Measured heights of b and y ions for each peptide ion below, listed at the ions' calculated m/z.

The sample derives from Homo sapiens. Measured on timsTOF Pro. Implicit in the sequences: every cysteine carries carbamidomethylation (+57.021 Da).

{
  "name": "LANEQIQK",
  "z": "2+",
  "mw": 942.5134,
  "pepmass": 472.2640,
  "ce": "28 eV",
  "peak_mz": [299.171,388.255,428.214,516.314,556.273,645.357,669.357,759.400,830.437],
  "rel_int": [3972,4565,4749,4475,1278,2512,3835,10000,5342],
  "assignment": ["b(3)","y(3)","b(4)","y(4)","b(5)","y(5)","b(6)","y(6)","y(7)"]
}

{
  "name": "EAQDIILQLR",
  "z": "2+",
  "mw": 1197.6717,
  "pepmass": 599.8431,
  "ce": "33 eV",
  "peak_mz": [288.203,416.262,529.346,783.425,870.541,1069.636],
  "rel_int": [8779,10000,8555,8555,7002,8555],
  "assignment": ["y(2)","y(3)","y(4)","b(7)","y(7)","y(9)"]
}

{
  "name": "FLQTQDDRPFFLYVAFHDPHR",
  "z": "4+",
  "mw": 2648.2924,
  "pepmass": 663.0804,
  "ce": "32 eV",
  "peak_mz": [409.231,489.749,524.258,571.281,624.804,661.316,698.338,808.385,836.412,879.422,1101.532],
  "rel_int": [9751,7666,4917,750,7002,8081,5083,4167,10000,4666,5332],
  "assignment": ["y(3)","y(8)^2+","y(4)","y(9)^2+","b(10)^2+","y(5)","b(11)^2+","y(6)","b(13)^2+","y(7)","b(9)"]
}

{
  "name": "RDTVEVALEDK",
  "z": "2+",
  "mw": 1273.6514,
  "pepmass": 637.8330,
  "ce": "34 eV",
  "peak_mz": [262.140,373.183,391.182,472.251,504.266,575.304,601.294,674.372,700.362,771.400,803.415,884.484,1003.531,1013.526,1128.553],
  "rel_int": [6089,7822,9307,3267,1980,5444,4702,4753,6040,10000,2377,3516,941,2327,2871],
  "assignment": ["y(2)","b(3)","y(3)","b(4)","y(4)","y(5)","b(5)","y(6)","b(6)","b(7)","y(7)","b(8)","y(9)","b(9)","b(10)"]
}

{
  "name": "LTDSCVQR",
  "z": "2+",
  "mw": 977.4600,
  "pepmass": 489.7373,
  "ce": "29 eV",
  "peak_mz": [303.178,402.246,562.277,577.229,649.309,764.336,804.356,865.383],
  "rel_int": [5029,3296,3967,5811,6870,10000,4636,6538],
  "assignment": ["y(2)","y(3)","y(4)","b(5)","y(5)","y(6)","b(7)","y(7)"]
}

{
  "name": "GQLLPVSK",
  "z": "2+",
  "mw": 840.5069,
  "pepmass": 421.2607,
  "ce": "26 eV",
  "peak_mz": [234.145,333.213,412.255,430.266,509.308,543.350,608.377,656.434],
  "rel_int": [2500,3162,3162,10000,1765,6655,2316,2832],
  "assignment": ["y(2)","y(3)","b(4)","y(4)","b(5)","y(5)","b(6)","y(6)"]
}